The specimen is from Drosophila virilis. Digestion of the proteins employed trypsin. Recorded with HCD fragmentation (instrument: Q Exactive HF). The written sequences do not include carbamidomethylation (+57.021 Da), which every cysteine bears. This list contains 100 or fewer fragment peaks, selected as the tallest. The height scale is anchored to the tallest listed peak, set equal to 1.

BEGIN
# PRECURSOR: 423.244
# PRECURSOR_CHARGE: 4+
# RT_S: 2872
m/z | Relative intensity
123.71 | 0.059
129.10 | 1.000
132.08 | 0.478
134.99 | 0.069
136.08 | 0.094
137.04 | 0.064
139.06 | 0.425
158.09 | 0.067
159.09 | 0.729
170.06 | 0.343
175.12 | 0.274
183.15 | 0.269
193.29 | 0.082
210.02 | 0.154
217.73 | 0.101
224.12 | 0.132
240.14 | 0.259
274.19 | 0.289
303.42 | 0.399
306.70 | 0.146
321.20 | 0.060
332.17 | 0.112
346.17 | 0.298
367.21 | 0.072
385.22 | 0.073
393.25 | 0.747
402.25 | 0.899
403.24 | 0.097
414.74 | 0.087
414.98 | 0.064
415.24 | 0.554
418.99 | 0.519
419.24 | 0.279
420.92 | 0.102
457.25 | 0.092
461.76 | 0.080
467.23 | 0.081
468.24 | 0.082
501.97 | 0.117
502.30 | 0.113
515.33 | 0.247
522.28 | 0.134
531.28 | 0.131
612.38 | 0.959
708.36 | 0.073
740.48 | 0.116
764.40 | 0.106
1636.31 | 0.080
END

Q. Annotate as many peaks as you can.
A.
y1 +R 175.12
y2 +V 274.19
y3 +Q 402.25
y4 +I 515.33
y5 +P 612.38
y5²⁺ 306.70
y6 +K 740.48
y12³⁺ 501.97
b5 708.36
y1-NH3 158.09
y3-NH3 385.22
b5-NH3²⁺ 346.17
b7-NH3²⁺ 467.23
b8-NH3²⁺ 531.28
precursor-NH3⁴⁺ 418.99
int(VREH) 522.28
imm(W) 159.09
precursor-NH3⁴⁺ 13C 419.24

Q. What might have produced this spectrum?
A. WVREHLEKPIQVR
Reliability: 0.99
Not ruled out: none